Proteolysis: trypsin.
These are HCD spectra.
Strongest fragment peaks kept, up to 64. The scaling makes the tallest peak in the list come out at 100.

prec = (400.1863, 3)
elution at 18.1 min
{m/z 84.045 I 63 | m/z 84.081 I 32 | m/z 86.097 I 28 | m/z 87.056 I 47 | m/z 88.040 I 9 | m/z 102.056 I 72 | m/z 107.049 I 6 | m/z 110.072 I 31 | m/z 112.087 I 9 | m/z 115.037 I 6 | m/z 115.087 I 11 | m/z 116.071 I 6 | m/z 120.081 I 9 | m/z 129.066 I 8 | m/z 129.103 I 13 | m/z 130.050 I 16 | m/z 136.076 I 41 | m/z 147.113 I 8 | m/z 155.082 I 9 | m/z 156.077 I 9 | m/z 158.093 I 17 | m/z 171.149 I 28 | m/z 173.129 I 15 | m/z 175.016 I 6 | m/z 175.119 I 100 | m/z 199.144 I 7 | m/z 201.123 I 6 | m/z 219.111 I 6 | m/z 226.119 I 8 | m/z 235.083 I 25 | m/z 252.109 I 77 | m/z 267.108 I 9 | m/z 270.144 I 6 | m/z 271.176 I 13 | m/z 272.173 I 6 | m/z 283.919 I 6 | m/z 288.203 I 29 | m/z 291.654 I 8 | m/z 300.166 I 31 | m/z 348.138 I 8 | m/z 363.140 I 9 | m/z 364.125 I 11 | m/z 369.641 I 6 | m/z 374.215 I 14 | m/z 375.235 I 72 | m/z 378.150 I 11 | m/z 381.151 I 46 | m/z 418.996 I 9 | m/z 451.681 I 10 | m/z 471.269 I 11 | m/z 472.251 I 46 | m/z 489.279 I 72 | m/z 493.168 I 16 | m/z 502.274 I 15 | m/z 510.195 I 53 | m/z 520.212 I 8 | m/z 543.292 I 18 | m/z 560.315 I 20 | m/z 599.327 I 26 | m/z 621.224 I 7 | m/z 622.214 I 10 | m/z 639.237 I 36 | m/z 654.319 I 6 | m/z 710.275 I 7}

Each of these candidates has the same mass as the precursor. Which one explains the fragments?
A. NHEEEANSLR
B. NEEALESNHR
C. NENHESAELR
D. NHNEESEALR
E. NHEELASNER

Answer: A, NHEEEANSLR. Count the b and y ions that match: 10 for A, 1 for B, 2 for C, 3 for D and 4 for E.

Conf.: 99%
Assigned peaks:
| m/z | ion |
|---|---|
| 84.05 | imm. E-H2O |
| 86.10 | imm. L/I |
| 87.06 | a(1) |
| 102.06 | imm. E |
| 110.07 | imm. H |
| 112.09 | imm. R-NH3 |
| 158.09 | y(1)-NH3 |
| 173.13 | internal-SL-CO |
| 175.12 | y(1) |
| 201.12 | internal-SL |
| 235.08 | b(2)-NH3 |
| 252.11 | b(2) |
| 267.11 | internal-HE |
| 271.18 | y(2)-NH3 |
| 288.20 | y(2) |
| 363.14 | b(3)-H2O |
| 364.13 | b(3)-NH3 |
| 375.24 | y(3) |
| 381.15 | b(3) |
| 471.27 | y(4)-H2O |
| 472.25 | y(4)-NH3 |
| 489.28 | y(4) |
| 493.17 | b(4)-NH3 |
| 510.20 | b(4) |
| 543.29 | y(5)-NH3 |
| 560.32 | y(5) |
| 621.22 | b(5)-H2O |
| 622.21 | b(5)-NH3 |
| 639.24 | b(5) |
| 710.28 | b(6) |